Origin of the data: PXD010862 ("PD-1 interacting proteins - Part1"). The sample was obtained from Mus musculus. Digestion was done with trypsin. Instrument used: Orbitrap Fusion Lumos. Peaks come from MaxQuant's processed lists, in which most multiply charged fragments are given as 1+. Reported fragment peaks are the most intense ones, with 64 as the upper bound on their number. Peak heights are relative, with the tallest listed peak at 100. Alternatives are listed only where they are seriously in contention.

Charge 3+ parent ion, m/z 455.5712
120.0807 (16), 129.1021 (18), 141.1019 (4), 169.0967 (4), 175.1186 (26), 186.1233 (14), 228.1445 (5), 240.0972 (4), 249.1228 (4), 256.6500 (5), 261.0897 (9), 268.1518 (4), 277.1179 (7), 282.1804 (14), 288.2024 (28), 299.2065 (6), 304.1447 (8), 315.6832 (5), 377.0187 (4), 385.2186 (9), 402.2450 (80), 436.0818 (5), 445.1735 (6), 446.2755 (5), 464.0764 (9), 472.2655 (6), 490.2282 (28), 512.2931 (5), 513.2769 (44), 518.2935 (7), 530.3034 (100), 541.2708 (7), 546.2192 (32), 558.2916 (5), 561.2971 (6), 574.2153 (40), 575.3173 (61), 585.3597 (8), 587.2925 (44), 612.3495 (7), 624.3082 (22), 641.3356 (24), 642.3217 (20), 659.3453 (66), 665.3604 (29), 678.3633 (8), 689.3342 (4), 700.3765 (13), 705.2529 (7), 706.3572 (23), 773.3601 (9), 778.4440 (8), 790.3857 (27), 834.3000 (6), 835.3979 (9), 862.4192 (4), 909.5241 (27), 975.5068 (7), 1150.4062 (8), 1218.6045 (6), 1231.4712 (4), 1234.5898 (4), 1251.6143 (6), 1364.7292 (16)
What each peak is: 175.1186 is y1, 288.2024 is y2, 402.2450 is y3, 530.3034 is y4, 659.3453 is y5, 790.3857 is y6, 299.2065 is b2, 446.2755 is b3, 575.3173 is b4, 706.3572 is b5, 835.3979 is b6, 385.2186 is y3-NH3, 512.2931 is y4-H2O, 513.2769 is y4-NH3, 641.3356 is y5-H2O, 642.3217 is y5-NH3, 773.3601 is y6-NH3, 282.1804 is b2-NH3, 141.1019 is b2-H2O^2, 558.2916 is b4-NH3, 689.3342 is b5-NH3, 678.3633 is a5, 249.1228 is int FE-CO, 261.0897 is int EM, 277.1179 is int FE, 120.0807 is imm F
Assignment: (+57.02)-IKFEMEQNLR
P(correct): 60%
Other contenders: IK(+57.02)FEMEQNLR - 10%
Neutral mass: 1363.692 Da